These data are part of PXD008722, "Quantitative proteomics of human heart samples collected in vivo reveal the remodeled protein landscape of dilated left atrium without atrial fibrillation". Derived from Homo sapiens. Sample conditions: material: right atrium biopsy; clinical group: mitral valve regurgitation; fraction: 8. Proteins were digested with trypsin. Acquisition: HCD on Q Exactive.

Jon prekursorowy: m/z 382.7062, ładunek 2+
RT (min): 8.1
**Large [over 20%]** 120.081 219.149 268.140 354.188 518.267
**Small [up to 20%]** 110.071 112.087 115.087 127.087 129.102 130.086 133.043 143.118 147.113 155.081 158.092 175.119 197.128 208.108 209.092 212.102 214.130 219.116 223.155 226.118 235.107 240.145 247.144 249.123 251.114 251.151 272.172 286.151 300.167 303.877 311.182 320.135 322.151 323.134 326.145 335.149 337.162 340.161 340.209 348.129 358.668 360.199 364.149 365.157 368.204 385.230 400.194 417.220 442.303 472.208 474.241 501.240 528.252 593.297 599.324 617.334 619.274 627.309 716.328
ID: FVTGGQR 98%
Monoisotopic mass: 763.3977 Da
Intensity explained: 33%
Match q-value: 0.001
Measured neutral mass: 763.398 Da
Peaks accounted for: 112.087 = immonium R-NH3; 120.081 = immonium F; 158.092 = y1-NH3; 175.119 = y1; 219.149 = a2; 247.144 = b2; 286.151 = y2-NH3; 300.167 = y6-H2O++; 360.199 = y3; 400.194 = y4-NH3; 417.220 = y4; 501.240 = y5-NH3; 518.267 = y5; 599.324 = y6-H2O; 617.334 = y6